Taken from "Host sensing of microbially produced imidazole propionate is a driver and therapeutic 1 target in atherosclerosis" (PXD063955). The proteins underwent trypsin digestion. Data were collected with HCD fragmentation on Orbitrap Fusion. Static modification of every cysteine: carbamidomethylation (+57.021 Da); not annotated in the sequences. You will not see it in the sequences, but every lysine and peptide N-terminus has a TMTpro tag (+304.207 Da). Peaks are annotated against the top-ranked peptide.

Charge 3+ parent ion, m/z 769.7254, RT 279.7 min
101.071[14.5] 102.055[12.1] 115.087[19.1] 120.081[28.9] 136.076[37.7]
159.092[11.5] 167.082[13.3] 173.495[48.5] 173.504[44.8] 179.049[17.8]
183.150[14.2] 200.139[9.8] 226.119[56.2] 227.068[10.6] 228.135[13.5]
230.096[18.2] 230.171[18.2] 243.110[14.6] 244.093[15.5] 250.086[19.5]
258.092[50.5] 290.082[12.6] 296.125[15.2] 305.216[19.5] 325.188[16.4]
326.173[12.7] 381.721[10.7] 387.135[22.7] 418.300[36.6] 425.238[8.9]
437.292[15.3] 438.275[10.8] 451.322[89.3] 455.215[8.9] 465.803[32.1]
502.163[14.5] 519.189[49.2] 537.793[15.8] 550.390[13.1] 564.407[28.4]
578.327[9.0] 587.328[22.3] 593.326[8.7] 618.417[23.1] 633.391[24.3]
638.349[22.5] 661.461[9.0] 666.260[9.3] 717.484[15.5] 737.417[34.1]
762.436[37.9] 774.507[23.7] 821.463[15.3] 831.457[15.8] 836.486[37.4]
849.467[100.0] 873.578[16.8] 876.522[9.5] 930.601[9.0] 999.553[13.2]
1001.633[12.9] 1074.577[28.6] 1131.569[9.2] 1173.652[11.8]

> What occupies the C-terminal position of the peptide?
It is asparagine (N).

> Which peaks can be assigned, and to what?
  101.071 imm(Q)
  102.055 imm(E)
  120.081 imm(F)
  244.093 y2-18
  305.216 cleaved tag
  325.188 internal-PQV
  387.135 internal-PCE
  418.300 b1
  438.275 internal-PQVL
  502.163 y4-17
  519.189 y4
  633.391 b3
  666.260 y5
  762.436 b4
  831.457 b5-18
  849.467 b5
  1074.577 b7
  1173.652 b8

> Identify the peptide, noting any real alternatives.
{"LSQESPQVLLNQFPCEN": "very high, 99%"}

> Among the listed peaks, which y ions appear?
y4 and y5.

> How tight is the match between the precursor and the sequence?
Calc. m/z 769.7252, error +0.3 ppm.